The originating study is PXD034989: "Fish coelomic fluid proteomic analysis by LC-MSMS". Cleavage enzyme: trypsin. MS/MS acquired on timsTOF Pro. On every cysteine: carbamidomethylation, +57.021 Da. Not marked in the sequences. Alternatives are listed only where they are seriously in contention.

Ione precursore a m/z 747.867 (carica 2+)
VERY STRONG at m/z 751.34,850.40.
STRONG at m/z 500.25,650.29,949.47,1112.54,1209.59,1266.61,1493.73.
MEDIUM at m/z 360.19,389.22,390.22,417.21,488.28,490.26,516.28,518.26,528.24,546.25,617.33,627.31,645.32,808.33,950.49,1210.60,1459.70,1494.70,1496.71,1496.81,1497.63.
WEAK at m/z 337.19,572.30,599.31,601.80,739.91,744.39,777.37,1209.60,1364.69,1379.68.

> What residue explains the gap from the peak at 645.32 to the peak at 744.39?
Delta = 99.07; match: valine (V) (residue mass 99.07).

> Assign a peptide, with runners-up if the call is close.
* EVGPYVVTCVSER (prob. 0.99)

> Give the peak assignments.
* 490.26 = y4+
* 650.29 = y5+
* 751.34 = y6+
* 850.40 = y7+
* 949.47 = y8+
* 1112.54 = y9+
* 1209.60 = y10+
* 1266.61 = y11+
* 546.25 = b5+
* 645.32 = b6+
* 744.39 = b7+
* 528.24 = b5-H2O+
* 627.31 = b6-H2O+
* 518.26 = a5+
* 617.33 = a6+
* 360.19 = internal PYV

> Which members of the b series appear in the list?
b5, b6 and b7.